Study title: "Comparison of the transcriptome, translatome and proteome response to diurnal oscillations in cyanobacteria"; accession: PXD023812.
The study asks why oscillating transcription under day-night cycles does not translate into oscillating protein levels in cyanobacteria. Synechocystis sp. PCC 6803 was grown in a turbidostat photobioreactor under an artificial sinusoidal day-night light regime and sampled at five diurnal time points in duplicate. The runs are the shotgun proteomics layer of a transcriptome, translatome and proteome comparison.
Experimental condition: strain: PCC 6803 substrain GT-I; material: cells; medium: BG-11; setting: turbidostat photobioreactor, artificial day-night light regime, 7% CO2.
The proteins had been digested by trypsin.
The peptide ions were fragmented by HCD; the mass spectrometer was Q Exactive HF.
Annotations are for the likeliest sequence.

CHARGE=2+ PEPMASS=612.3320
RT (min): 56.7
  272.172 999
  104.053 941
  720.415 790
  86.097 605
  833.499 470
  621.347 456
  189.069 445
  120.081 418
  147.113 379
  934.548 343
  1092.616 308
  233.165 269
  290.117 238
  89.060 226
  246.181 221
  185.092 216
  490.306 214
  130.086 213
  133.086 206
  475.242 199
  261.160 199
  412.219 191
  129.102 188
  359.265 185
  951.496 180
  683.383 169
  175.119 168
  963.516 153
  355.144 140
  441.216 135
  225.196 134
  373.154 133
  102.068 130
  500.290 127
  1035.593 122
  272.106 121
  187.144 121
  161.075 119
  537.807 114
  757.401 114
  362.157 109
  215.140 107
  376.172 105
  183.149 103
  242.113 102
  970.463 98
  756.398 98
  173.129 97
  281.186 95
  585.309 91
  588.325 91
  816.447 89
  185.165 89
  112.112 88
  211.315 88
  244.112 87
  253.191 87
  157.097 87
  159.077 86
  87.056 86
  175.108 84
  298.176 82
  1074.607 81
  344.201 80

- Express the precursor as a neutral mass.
  1222.649 Da, which is the difference m/z − 1.00728 multiplied by 2.

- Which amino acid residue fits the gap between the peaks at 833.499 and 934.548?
  Subtraction gives 101.049, which matches the residue mass of threonine (T) (101.048).

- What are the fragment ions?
  86.097 = imm. L/I | 104.053 = imm. M | 129.102 = y1-H2O | 130.086 = y1-NH3 | 147.113 = y1 | 159.077 = internal GT | 161.075 = a2 | 187.144 = internal TL-CO | 189.069 = b2 | 215.140 = internal TL | 246.181 = y2 | 272.106 = b3-H2O | 290.117 = b3 | 344.201 = internal LVM | 359.265 = y3 | 362.157 = internal VMM | 373.154 = b4-H2O | 376.172 = internal MML | 475.242 = internal LVMM | 490.306 = y4 | 537.807 = y10-H2O++ | 585.309 = b6-H2O | 621.347 = y5 | 720.415 = y6 | 833.499 = y7 | 934.548 = y8 | 1035.593 = y9 | 1074.607 = y10-H2O | 1092.616 = y10

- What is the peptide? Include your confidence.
  MGTTLVMMLVK - confident

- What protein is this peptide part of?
  Sll1033 protein (sll1033, P72756), residues 507 to 517.

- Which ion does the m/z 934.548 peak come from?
  m/z 934.548 = y8; the last 8 residues (TLVMMLVK), charge 1+.